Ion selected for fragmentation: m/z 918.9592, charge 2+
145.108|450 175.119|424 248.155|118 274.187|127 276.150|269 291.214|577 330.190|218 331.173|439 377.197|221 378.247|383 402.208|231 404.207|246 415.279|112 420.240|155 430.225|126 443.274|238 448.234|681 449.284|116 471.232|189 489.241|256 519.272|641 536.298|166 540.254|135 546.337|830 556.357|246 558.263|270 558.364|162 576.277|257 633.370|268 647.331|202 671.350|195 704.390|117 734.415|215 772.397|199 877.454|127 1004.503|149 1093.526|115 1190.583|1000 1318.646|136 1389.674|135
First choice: [iTRAQ4plex]-MTAAQPSETTVGNMVR (confidence 99%)
Bond coverage: 10 of 15
Taxon: Mus musculus
Precursor neutral mass: 1835.904 Da
Residues whose order the peaks leave open: S7-E8, T9-G12, N13-M14
Peaks accounted for: y1 = 175.12, y2 = 274.19, y8 = 877.45, y10 = 1093.53, y11 = 1190.58, y13 = 1389.67, b1 = 276.15, b2 = 377.20, b3 = 448.23, b4 = 519.27, b5 = 647.33, b12 = 1318.65, b3-H2O = 430.23, a1 = 248.16, a3 = 420.24, whole tag = 145.11

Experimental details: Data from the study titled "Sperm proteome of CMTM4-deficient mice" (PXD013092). The sample was sourced from Mus musculus. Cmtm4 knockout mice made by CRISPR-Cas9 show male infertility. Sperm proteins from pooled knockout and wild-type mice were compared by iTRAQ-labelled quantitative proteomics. Sample conditions: material: sperm; itraq mix: Cmtm4 knockout and wild type. The digestion used trypsin. MS/MS acquired on Q Exactive.